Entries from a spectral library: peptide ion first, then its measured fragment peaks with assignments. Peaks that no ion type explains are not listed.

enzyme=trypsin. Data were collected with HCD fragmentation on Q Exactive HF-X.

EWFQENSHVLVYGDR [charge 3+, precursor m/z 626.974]
[102.057, 11] a(1),
[120.083, 100] immonium F,
[175.122, 15] y(1),
[288.139, 18] a(2),
[298.122, 18] b(2)-H2O,
[510.237, 23] y(4),
[580.304, 9] y(10)(2+),
[609.306, 24] y(5),
[635.819, 12] y(11)-H2O(2+),
[644.826, 19] y(11)(2+),
[700.347, 26] y(12)-NH3(2+),
[722.392, 38] y(6),
[782.391, 20] y(13)(2+),
[821.465, 16] y(7)
Confidence: 99%

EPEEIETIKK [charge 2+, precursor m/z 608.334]
[102.057, 34] a(1),
[129.104, 59] y(1)-H2O,
[130.088, 19] y(1)-NH3,
[147.115, 37] y(1),
[199.110, 8] a(2),
[209.095, 42] b(2)-H2O,
[241.085, 22] int(EE-H2O),
[259.096, 37] int(EE),
[275.211, 31] y(2),
[326.176, 10] int(IET-H2O),
[338.139, 33] b(3)-H2O,
[344.186, 8] int(IET),
[388.296, 9] y(3),
[467.183, 37] b(4)-H2O,
[486.277, 20] y(8)-H2O(2+),
[489.345, 25] y(4),
[543.814, 20] y(9)(2+),
[580.269, 16] b(5)-H2O,
[599.330, 100] prec-H2O(2+),
[618.390, 55] y(5),
[731.476, 40] y(6),
[860.519, 18] y(7),
[971.548, 8] y(8)-H2O,
[989.564, 20] y(8)
Confidence: 99%

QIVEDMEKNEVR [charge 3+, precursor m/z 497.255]
[101.073, 4] a(1),
[104.055, 100] immonium M,
[175.121, 10] y(1),
[274.191, 6] y(2),
[453.237, 4] y(7)(2+),
[491.253, 10] prec-H2O(3+),
[510.754, 4] y(8)(2+),
[517.280, 6] y(4),
[566.266, 4] y(9)-H2O(2+),
[567.284, 4] b(5)-H2O,
[575.272, 7] y(9)(2+),
[624.805, 10] y(10)(2+),
[645.373, 4] y(5)
Confidence: 99%

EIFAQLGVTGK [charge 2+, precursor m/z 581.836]
[101.073, 8] immonium Q,
[102.057, 6] a(1),
[120.083, 93] immonium F,
[129.104, 17] y(1)-H2O,
[130.088, 6] y(1)-NH3,
[147.115, 15] y(1),
[191.121, 12] int(FA-CO),
[201.126, 7] int(VT),
[204.137, 17] y(2),
[215.142, 100] a(2),
[219.116, 10] int(FA),
[225.126, 8] b(2)-H2O,
[243.137, 30] b(2),
[305.186, 35] y(3),
[347.175, 15] int(FAQ),
[372.196, 25] b(3)-H2O,
[404.255, 6] y(4),
[443.234, 8] b(4)-H2O,
[461.278, 40] y(5),
[574.364, 36] y(6),
[685.397, 20] y(7)-NH3,
[702.418, 33] y(7),
[773.461, 39] y(8),
[920.532, 47] y(9)
Confidence: 99%